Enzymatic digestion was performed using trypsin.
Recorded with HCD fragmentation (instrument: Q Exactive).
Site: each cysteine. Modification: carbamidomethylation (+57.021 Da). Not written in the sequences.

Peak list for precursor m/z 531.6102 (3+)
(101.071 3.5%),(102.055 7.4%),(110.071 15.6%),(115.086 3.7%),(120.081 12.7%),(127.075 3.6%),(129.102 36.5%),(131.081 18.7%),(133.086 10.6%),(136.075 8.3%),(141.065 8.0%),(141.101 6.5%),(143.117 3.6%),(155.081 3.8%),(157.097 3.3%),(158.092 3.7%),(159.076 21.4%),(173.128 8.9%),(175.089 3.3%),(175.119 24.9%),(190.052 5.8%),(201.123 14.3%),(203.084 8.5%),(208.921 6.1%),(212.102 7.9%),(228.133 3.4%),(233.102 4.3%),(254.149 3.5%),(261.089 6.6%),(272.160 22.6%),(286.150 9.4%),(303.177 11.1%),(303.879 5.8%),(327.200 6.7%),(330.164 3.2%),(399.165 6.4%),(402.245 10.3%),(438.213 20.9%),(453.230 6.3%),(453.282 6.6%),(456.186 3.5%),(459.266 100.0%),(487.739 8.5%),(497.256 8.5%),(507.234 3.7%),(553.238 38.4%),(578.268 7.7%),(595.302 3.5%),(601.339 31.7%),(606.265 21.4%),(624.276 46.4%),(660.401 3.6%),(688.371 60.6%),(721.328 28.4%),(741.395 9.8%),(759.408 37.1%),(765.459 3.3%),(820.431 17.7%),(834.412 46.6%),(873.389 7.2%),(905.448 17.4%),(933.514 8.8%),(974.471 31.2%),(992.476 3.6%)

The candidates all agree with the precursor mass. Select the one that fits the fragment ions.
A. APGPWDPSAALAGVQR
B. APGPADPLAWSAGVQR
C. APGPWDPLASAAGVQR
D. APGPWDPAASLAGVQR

C, APGPWDPLASAAGVQR.

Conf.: 99%
Ions assigned: 101.071 = immonium Q; 129.102 = GV-CO internal; 131.081 = AS-CO internal; 141.065 = AS-H2O internal; 141.101 = a2; 155.081 = PG internal; 157.097 = GV internal; 158.092 = y1-NH3; 159.076 = AS internal; 175.119 = y1; 228.133 = VQ internal; 254.149 = LAS-H2O internal; 272.160 = LAS internal; 286.150 = y2-NH3; 303.177 = y2; 399.165 = PWD internal; 402.245 = y3; 438.213 = PGPW internal; 456.186 = GPWD internal; 459.266 = y4; 553.238 = PGPWD internal; 601.339 = y6; 606.265 = b6-H2O; 624.276 = b6; 688.371 = y7; 721.328 = b7; 741.395 = y8-H2O; 759.408 = y8; 834.412 = b8; 905.448 = b9; 974.471 = b10-H2O; 992.476 = b10